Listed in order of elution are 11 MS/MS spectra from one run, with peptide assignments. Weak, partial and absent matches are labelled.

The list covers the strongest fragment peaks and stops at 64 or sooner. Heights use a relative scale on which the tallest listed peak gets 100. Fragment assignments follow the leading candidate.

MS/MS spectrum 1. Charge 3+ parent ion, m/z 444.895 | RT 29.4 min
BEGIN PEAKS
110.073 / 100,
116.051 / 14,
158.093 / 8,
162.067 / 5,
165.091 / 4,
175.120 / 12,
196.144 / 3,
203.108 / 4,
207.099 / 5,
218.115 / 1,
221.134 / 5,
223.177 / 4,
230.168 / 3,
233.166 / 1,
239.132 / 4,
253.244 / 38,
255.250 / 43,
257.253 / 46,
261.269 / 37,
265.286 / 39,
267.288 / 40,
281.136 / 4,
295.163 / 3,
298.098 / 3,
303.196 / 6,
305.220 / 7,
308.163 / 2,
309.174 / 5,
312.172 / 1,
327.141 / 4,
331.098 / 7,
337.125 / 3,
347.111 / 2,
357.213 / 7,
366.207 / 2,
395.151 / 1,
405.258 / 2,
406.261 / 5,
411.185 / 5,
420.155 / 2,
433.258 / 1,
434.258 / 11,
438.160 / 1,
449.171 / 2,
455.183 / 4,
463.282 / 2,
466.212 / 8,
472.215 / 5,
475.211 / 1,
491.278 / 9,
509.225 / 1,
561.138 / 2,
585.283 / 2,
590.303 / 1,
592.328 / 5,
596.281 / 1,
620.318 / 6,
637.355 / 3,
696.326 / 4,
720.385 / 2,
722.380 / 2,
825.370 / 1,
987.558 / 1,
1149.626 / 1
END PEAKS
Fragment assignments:
  175.12 y1
  312.17 y2
  472.22 y3
  585.28 y4
  434.26 b1
  491.28 b2
  620.32 b3
  158.09 y1-NH3
  455.18 y3-NH3
  696.33 y5-NH3
  825.37 y6-NH3
  406.26 a1
  463.28 a2
  592.33 a3
  110.07 immonium H
Sequences that fit:
* [TMTpro]-EGEQLC[Carbamidomethyl]HR | 0.85
Molecular formula: C48[13C]7H90N16[15N]2O18S | Cleavages seen: 7 of 7 | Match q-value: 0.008

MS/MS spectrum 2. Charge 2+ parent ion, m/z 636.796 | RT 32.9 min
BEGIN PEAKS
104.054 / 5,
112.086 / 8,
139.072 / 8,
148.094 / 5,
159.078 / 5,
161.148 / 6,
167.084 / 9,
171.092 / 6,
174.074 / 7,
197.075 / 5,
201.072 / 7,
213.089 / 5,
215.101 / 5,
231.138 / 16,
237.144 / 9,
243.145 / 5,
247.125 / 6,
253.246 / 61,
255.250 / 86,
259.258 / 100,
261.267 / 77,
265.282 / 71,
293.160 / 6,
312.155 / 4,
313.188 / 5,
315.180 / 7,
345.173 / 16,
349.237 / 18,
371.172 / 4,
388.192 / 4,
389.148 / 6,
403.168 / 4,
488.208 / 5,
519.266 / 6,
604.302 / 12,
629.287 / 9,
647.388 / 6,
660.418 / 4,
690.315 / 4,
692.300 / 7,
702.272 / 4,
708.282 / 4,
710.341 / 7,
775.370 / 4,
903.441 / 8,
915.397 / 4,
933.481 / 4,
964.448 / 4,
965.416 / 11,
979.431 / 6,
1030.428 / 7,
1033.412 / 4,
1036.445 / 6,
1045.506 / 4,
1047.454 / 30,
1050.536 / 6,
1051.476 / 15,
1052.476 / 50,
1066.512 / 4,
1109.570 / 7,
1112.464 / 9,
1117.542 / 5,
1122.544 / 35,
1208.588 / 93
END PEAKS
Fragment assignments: no ion series assigned
Sequences that fit: unknown

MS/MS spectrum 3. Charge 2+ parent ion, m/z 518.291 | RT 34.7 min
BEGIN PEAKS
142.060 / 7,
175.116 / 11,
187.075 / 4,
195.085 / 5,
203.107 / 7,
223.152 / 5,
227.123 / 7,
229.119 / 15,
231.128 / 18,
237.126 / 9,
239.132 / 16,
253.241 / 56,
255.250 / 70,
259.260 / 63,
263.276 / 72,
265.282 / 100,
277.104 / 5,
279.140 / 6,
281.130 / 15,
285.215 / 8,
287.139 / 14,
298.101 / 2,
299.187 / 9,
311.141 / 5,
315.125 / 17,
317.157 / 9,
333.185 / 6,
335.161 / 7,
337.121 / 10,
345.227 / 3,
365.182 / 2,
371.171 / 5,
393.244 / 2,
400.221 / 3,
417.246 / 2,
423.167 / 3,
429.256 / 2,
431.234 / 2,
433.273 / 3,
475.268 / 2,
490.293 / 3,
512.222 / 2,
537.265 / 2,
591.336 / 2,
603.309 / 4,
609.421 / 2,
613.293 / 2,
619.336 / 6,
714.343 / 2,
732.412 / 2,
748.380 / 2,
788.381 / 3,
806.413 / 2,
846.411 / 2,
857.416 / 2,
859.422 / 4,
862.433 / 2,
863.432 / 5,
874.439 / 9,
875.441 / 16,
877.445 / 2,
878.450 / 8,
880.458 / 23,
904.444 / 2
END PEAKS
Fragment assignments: no ion series assigned
Sequences that fit: none found

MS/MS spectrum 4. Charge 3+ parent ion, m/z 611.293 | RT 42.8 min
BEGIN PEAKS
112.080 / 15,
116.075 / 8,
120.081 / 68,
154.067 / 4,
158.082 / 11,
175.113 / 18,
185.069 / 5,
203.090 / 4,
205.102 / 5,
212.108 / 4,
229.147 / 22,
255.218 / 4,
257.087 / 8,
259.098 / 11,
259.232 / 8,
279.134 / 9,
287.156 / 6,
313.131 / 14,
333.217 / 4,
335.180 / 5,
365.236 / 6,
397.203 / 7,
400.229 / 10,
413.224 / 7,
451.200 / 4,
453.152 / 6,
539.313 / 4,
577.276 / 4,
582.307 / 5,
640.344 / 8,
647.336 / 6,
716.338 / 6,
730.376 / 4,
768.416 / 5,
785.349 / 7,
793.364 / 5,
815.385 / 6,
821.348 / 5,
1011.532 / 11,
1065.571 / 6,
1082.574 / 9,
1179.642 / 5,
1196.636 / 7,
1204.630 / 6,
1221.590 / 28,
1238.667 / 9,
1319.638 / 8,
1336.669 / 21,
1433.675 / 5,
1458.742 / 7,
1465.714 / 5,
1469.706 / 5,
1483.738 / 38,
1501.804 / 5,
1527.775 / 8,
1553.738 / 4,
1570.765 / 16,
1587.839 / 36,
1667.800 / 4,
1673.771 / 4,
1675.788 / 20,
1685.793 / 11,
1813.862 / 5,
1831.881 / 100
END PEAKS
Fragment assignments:
  400.23 y3
  1011.53 y8
  1082.57 y9
  1238.67 y10
  821.35 b7
  539.31 y4-NH3
  640.34 y5-NH3
  768.42 y6-NH3
  1336.67 y11-NH3
  1483.74 y12-NH3
  1570.77 y13-NH3
  1685.79 y14-NH3
  120.08 immonium F
Sequences that fit:
* [Acetyl]-SDSFDRAPEQTRPQR | 0.60

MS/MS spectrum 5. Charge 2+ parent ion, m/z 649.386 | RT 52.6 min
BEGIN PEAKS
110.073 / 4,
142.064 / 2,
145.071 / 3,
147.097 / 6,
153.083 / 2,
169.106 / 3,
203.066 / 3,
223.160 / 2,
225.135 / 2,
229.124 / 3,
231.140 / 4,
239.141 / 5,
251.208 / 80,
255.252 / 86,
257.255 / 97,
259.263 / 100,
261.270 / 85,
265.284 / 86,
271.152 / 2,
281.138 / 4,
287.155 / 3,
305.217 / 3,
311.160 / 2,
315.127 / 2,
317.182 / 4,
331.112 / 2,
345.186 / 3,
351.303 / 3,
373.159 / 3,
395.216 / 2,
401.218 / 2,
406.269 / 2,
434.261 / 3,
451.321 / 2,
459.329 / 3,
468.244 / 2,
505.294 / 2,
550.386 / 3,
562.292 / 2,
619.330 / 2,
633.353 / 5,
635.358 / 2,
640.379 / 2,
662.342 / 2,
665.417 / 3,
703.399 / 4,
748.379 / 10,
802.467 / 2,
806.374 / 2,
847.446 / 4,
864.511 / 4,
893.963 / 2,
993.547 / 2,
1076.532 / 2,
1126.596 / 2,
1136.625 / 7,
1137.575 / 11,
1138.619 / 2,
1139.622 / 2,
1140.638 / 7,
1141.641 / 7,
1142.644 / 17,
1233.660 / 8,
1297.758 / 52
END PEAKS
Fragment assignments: no ion series assigned
Sequences that fit: none found

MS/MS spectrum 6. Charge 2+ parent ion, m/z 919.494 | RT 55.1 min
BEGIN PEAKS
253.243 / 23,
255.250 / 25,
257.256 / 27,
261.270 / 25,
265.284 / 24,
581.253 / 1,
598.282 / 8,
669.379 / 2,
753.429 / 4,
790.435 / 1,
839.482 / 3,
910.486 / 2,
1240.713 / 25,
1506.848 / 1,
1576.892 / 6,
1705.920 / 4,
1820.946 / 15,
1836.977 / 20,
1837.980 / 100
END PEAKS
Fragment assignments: no ion series assigned
Sequences that fit: unidentified

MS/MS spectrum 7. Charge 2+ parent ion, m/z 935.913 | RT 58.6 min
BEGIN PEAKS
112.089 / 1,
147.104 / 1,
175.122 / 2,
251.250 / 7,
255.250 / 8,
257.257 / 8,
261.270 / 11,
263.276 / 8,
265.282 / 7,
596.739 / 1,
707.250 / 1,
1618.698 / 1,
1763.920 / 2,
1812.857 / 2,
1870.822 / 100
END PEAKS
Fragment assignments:
  175.12 y1
  1870.82 precursor
Sequences that fit:
* [TMTpro]-C[Carbamidomethyl]ETDINEC[Carbamidomethyl]DTPGR | 0.60

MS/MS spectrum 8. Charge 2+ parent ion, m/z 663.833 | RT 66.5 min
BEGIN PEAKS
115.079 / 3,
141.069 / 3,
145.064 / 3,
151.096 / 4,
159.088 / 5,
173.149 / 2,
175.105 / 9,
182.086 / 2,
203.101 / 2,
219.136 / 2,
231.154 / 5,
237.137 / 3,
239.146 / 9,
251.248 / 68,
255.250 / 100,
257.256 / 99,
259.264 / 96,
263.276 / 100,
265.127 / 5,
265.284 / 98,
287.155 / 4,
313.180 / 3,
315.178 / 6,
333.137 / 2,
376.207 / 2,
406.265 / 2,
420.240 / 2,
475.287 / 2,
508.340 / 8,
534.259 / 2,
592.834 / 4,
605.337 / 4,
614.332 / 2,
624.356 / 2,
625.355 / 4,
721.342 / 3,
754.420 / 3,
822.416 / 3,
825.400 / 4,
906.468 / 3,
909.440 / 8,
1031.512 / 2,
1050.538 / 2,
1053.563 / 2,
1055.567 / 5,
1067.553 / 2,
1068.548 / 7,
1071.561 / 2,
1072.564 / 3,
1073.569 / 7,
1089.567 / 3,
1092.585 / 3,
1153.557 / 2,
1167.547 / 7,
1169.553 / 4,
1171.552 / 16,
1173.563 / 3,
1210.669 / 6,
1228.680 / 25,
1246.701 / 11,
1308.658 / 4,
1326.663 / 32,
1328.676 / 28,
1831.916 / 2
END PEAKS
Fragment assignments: no ion series assigned
Sequences that fit: no confident match

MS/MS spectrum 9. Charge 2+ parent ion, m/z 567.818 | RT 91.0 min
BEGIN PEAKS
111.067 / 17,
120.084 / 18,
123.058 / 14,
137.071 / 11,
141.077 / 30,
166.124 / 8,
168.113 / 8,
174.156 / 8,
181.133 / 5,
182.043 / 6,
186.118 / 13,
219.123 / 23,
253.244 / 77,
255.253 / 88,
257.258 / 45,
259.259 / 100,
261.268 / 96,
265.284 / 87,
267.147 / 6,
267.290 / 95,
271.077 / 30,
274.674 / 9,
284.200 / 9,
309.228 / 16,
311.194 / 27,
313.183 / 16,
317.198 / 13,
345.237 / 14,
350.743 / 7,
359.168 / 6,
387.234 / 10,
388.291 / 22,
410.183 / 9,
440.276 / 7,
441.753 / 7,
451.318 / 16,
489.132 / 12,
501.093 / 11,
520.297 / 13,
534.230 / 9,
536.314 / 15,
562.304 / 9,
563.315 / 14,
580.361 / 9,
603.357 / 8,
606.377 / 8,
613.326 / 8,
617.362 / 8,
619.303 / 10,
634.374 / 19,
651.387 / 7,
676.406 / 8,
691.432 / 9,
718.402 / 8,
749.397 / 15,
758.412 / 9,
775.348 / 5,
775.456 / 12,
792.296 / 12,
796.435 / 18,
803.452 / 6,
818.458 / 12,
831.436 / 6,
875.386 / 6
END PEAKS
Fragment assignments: no ion series assigned
Sequences that fit: no peptide assigned

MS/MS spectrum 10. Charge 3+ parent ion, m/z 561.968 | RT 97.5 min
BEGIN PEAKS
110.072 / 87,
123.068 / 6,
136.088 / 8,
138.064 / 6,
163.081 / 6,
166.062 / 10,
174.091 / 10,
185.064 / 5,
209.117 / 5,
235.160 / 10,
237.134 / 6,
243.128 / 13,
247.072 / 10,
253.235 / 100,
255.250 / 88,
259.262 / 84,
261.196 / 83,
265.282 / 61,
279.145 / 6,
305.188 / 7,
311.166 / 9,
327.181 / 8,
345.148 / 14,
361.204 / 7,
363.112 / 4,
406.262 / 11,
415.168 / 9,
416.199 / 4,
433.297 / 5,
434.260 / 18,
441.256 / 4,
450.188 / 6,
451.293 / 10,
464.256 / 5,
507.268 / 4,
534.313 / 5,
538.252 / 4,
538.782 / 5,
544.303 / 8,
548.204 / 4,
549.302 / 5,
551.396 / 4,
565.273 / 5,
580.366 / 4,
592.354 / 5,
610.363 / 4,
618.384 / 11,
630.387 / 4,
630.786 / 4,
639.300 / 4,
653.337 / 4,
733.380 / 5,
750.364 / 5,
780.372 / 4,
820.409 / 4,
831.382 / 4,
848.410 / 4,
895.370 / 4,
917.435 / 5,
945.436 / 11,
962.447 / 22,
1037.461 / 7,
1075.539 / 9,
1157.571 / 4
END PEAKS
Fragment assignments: no ion series assigned
Sequences that fit: unknown

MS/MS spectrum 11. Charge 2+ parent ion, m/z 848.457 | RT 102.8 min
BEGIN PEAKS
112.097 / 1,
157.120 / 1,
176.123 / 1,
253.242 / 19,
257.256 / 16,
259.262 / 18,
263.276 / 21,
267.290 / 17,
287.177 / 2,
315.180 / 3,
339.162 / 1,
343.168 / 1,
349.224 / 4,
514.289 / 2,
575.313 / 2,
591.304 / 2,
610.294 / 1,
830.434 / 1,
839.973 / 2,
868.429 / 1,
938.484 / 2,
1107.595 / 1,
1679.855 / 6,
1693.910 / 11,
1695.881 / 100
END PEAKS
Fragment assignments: no ion series assigned
Sequences that fit: no confident match

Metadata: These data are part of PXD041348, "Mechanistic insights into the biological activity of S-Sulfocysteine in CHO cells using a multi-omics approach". organism=Cricetulus griseus. Conditions of this sample: run type: fraction series; strain: CHO-K1 GS; material: cells; extract: tryptic peptides, high pH reversed-phase fraction; fraction: fraction 1. The enzyme used for digestion was trypsin. MS/MS acquired on timsTOF Pro.